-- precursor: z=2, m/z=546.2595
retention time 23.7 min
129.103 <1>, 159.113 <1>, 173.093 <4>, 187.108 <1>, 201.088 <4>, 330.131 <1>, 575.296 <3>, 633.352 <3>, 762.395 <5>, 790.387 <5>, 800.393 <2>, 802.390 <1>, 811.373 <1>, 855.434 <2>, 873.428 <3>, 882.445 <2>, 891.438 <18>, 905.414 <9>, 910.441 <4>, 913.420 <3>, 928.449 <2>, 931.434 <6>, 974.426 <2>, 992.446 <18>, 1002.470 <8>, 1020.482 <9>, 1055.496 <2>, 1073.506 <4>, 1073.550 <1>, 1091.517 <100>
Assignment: VSDSQGKAHY
Conf.: near certain
Mods: none
Elemental formula: C46H70N14O17
Monoisotopic mass: 1090.5043 Da
Matched intensity: 63%
Backbone bonds with an ion: 5 of 9
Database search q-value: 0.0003
Protein: Oxysterol-binding protein 2 (OSBP2, Q969R2)
Residues: 735-744
Protein's organism: Homo sapiens
Neutral mass: 1090.504 Da
Peak labels:
129.103 <1> ?, 159.113 <1> a2, 173.093 <4> ?, 187.108 <1> b2, 201.088 <4> ?, 330.131 <1> ?, 575.296 <3> y5, 633.352 <3> ?, 762.395 <5> ?, 790.387 <5> y7, 800.393 <2> ?, 802.390 <1> ?, 811.373 <1> ?, 855.434 <2> ?, 873.428 <3> ?, 882.445 <2> a9, 891.438 <18> ?, 905.414 <9> y8, 910.441 <4> b9, 913.420 <3> ?, 928.449 <2> ?, 931.434 <6> ?, 974.426 <2> ?, 992.446 <18> y9, 1002.470 <8> ?, 1020.482 <9> ?, 1055.496 <2> ?, 1073.506 <4> ?, 1073.550 <1> ?, 1091.517 <100> prec

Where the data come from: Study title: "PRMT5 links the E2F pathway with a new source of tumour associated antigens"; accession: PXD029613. The sample material stems from Homo sapiens. Sample details: strain: HCT116; material: colon cancer cells. No protease was used to prepare these peptides. The instrument was Orbitrap Fusion Lumos.